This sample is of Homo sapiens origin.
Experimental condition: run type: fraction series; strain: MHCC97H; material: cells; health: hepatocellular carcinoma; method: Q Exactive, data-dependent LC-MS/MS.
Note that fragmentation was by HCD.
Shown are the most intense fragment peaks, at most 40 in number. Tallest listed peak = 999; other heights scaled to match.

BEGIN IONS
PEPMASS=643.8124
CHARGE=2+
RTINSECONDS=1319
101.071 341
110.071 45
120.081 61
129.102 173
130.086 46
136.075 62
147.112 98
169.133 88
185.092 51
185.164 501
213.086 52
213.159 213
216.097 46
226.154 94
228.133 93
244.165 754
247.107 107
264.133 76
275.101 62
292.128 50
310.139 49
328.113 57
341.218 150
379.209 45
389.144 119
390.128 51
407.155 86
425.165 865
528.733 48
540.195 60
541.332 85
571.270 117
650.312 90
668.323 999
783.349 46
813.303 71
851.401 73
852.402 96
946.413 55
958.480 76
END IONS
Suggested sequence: IVQYDPPDDPK [0.99]
Modified residues: none
Calculated monoisotopic mass: 1285.6190 Da
Mass error: -6.8 ppm
Matched intensity: 83%
Backbone bonds with an ion: 7 of 10
Protein: ATP-dependent RNA helicase DDX18 (DDX18, Q9NVP1)
Species: Homo sapiens
Precursor neutral mass: 1285.610 Da
Peaks accounted for: 101.071 immonium Q | 129.102 y1-H2O+ | 130.086 y1-NH3+ | 136.075 immonium Y | 147.112 y1+ | 185.092 DP-CO internal | 185.164 a2+ | 213.086 DP internal | 213.159 b2+ | 226.154 y2-H2O+ | 228.133 VQ internal | 244.165 y2+ | 264.133 QY-CO internal | 292.128 QY internal | 310.139 DPP internal | 328.113 PDD internal | 341.218 b3+ | 407.155 QYD internal | 425.165 DPPD internal | 528.733 y9-H2O++ | 571.270 y5+ | 650.312 y6-H2O+ | 668.323 y6+ | 783.349 y7+ | 946.413 y8+